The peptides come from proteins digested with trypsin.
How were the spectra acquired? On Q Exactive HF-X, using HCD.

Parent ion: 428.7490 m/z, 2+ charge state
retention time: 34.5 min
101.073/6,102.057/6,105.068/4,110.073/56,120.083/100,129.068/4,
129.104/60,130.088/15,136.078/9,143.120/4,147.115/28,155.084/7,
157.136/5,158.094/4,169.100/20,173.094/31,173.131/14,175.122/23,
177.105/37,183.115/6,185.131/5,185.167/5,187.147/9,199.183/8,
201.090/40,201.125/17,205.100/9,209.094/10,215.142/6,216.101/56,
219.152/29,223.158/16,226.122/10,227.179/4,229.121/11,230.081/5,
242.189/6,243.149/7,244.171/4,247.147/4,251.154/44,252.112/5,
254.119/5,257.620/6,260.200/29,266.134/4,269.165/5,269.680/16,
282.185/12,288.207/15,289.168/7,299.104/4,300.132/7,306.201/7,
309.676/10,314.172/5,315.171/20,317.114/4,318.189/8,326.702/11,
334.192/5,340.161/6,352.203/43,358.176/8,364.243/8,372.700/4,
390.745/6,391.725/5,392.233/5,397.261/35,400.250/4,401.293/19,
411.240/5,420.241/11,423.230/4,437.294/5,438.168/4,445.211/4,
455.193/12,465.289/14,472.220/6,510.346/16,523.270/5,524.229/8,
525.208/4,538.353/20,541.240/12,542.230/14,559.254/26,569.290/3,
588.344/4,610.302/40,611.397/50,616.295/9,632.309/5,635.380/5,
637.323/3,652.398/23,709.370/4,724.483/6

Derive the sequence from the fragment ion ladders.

Precursor m/z 428.7490 at 2+ works out to 855.483 Da neutral mass.

Reading from the C-terminal end, the y series starts at water plus a proton (19.018):
y1 175.122: +156.104 = R
y2 288.207: +113.085 = L/I
y3 401.293: +113.086 = L/I
y4 538.353: +137.060 = H
y5 652.398: +114.045 = N
Last y ion to whole peptide (MH+): 204.09 = possibly F + G (order not shown)

b ions in order from the N-terminus, measured from a proton (1.007):
b2 205.100: +204.093 = possibly F + G (order not shown)
b 569.290: +364.190 = a stretch that the mass alone does not identify
Between the last b ion and the whole peptide (MH+ - H2O): 269.19 = possibly L/I + R (order not shown)

The steps fix [204.093 Da]NHLLR, where a mass stands for residues that they leave open. L = Leu or Ile.

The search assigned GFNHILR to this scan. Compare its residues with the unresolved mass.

Gap 204.093 -> GF (204.090)
Peptide mass: 855.472 Da (calculated).

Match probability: 95%
Explained peaks: 175.12 y1, 288.21 y2, 401.29 y3, 538.35 y4, 269.68 y4^2+, 652.40 y5, 326.70 y5^2+, 205.10 b2, 569.29 b5, 158.09 y1-17, 318.19 y5-17^2+, 391.73 y6-17^2+, 177.11 a2, 110.07 imm. H, 120.08 imm. F
Looks chimeric with: NKDNSLTLHLK (3+), giving 147.12 y1, 243.15 b2, 260.20 y2, 358.18 b3, 397.26 y3, 472.22 b4, 510.35 y4, 559.25 b5, 611.40 y5, 724.48 y6